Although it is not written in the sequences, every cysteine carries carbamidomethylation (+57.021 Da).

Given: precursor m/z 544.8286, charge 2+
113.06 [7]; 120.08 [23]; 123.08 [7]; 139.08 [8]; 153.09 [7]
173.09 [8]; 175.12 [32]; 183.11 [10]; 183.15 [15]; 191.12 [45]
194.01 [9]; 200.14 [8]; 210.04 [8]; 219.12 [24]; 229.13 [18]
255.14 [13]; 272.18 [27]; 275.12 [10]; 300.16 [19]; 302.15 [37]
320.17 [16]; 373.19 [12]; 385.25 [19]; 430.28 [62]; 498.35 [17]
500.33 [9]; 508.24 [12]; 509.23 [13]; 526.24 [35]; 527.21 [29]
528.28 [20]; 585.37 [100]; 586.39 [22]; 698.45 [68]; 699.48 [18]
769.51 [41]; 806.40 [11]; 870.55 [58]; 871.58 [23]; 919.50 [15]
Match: AFTAISIIPR (secure)
Mods: none
Elemental formula: C51H85N13O13
Calculated monoisotopic mass: 1087.6390 Da
Bonds covered: 8 of 9
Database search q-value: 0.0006
Precursor neutral mass: 1087.643 Da
Residues the ladder does not order: A1-F2
Assigned peaks:
120.08 → immonium F
173.09 → internal TA
175.12 → y1
191.12 → a2
219.12 → b2
255.14 → y2-NH3
272.18 → y2
302.15 → b3-H2O
320.17 → b3
373.19 → b4-H2O
385.25 → y3
498.35 → y4
585.37 → y5
698.45 → y6
769.51 → y7
870.55 → y8

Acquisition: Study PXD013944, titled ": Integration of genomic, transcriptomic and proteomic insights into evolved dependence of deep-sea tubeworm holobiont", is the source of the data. Digest: trypsin. Tandem mass spectra were obtained on LTQ Orbitrap.